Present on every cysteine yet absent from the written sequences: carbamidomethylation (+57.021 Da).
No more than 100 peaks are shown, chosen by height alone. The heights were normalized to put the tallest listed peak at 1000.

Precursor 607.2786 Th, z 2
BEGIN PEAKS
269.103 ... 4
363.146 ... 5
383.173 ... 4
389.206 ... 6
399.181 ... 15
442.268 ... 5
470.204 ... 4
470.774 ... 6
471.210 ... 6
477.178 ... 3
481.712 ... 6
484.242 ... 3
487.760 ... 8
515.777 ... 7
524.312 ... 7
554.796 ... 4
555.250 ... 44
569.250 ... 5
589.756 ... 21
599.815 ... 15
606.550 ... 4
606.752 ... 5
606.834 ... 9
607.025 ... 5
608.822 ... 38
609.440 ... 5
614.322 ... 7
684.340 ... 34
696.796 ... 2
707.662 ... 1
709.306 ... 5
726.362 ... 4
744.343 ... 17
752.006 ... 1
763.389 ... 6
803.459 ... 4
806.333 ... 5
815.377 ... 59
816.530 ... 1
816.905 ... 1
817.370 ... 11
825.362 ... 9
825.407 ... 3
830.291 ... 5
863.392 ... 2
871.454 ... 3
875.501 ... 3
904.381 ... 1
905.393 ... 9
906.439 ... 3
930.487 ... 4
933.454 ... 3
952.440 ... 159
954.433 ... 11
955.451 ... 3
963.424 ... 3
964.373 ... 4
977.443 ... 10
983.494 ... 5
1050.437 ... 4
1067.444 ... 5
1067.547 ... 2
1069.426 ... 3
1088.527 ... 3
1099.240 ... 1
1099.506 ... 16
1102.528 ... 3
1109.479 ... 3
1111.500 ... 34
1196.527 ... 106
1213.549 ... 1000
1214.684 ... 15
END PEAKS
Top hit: NFHMK(+86.04)CYK (highly likely, 90%)
Modified residues: hydroxyisobutyrylation on K5
Elemental formula: C54H80N14O14S2
Monoisotopic mass: 1212.5420 Da
Precursor error: +0.5 ppm
Bond coverage: 7 of 7
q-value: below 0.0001
Protein's organism: Mus musculus
Measured neutral mass: 1212.543 Da
Residues whose order the peaks leave open: none
Peak assignments:
399.18	b3
470.20	y3
684.34	y4
744.34	b5
815.38	y5
904.38	b6
952.44	y6
1050.44	b7-NH3
1067.44	b7
1099.51	y7
1213.55	parent

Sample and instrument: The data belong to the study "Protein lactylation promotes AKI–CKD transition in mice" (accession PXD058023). Sample: Mus musculus. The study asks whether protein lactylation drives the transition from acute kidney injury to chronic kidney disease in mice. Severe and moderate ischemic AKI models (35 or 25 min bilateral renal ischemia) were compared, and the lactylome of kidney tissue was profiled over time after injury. Sample details: material: kidney. The digestion used trypsin. MS used: timsTOF Pro. Fragments with a clear isotope pattern were recalculated as singly charged ions.